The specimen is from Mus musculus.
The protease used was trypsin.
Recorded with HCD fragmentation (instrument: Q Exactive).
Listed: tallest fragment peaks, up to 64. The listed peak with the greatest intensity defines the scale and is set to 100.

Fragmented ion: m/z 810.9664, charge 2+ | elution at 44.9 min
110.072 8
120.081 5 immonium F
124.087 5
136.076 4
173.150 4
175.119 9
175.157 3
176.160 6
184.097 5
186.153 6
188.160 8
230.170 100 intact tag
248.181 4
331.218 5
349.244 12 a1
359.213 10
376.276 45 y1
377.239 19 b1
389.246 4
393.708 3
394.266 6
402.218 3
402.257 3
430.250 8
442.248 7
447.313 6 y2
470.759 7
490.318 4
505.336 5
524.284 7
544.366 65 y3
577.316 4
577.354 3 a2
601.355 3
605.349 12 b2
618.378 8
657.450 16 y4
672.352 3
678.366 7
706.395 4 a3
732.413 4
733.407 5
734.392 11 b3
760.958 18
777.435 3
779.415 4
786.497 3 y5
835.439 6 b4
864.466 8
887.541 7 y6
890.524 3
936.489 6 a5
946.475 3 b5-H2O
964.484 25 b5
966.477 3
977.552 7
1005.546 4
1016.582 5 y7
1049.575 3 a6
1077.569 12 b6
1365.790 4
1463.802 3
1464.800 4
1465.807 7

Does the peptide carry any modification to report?
Yes, this peptide carries a TMT 6/10/11-plex tag on the N-terminus, succinylation on K2 and a TMT 6/10/11-plex tag on K9.

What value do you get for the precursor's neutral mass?
The m/z less the proton mass (1.00728), all multiplied by 2, is 1619.918 Da.

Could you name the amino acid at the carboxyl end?
Residue: lysine (K).

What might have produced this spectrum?
[TMT6plex]-FK[Succinyl]ETELPAK[TMT6plex] (90%)

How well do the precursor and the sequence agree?
Calculated m/z: 810.9661; error: +0.4 ppm.

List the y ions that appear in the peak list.
y1, y2, y3, y4, y5, y6 and y7.

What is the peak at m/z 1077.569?
m/z: 1077.569 | Ion: b6 | Description: the first 6 residues (FKETEL), charge 1+